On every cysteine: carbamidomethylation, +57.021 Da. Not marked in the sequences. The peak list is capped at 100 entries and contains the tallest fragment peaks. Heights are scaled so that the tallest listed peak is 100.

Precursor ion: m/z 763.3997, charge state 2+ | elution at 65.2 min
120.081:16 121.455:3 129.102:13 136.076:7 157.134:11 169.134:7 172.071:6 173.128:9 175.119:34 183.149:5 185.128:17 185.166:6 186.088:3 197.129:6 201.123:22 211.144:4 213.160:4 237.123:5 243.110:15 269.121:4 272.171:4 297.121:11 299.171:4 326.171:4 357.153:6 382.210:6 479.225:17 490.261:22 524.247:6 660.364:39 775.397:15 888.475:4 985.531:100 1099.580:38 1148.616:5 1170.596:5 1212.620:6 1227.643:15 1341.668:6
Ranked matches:
#1 LANGANPLDGLSIDR	tentative, 50%
#2 LANGANPLDGISIDR	tentative, 50%
Labelled peaks (top candidate):
175.12: y1
490.26: y4
660.36: y6
775.40: y7
888.48: y8
985.53: y9
1099.58: y10
1170.60: y11
1227.64: y12
1341.67: y13
185.13: b2
299.17: b3
524.25: b6-NH3
157.13: a2
172.07: internal NG
173.13: internal LS-CO
183.15: internal PL-CO
186.09: internal AN
201.12: internal LS
211.14: internal PL
243.11: internal ANG
326.17: internal PLD
357.15: internal NGAN

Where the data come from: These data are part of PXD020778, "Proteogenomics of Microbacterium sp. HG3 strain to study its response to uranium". The sample comes from Microbacterium sp. Sample conditions: strain: HG3. Peptides were produced with trypsin as the protease. The instrument was Q Exactive HF.